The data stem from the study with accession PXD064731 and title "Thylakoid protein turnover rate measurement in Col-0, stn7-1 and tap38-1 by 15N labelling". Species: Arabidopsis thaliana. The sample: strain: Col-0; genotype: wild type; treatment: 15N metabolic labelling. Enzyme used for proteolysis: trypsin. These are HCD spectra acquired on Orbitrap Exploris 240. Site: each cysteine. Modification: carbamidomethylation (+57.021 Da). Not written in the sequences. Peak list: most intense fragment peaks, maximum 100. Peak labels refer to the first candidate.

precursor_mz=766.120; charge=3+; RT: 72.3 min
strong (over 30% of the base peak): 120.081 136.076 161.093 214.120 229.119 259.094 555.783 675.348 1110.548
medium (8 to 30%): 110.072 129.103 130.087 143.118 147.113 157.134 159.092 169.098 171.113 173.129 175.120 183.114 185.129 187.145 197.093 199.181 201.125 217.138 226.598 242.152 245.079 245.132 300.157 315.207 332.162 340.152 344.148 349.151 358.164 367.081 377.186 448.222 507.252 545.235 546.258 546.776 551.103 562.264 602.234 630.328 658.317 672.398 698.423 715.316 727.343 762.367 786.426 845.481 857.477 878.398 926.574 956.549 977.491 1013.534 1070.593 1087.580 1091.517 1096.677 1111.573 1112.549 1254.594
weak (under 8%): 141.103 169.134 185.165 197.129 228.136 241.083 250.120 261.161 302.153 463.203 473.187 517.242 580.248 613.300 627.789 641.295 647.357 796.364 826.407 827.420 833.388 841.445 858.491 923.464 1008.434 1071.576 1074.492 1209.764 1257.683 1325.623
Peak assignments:
y1 147.11
y6 672.40
y7 786.43
y8 857.48
y9 956.55
y10 1087.58
y12 1257.68
b10 926.57
b12 1096.68
b13 1209.76
y1-H2O 129.10
y1-NH3 130.09
b3-H2O 2+ 169.13
Peptide candidates:
- KILAGLTTGALGIMVANPTDLVK, probability 0.90
PTMs: none
Monoisotopic mass: 2295.3236 Da
Cleavages seen: 9 of 22
Neutral mass: 2295.338 Da
Order not fixed by the main ion series: K1-A10, P18-V22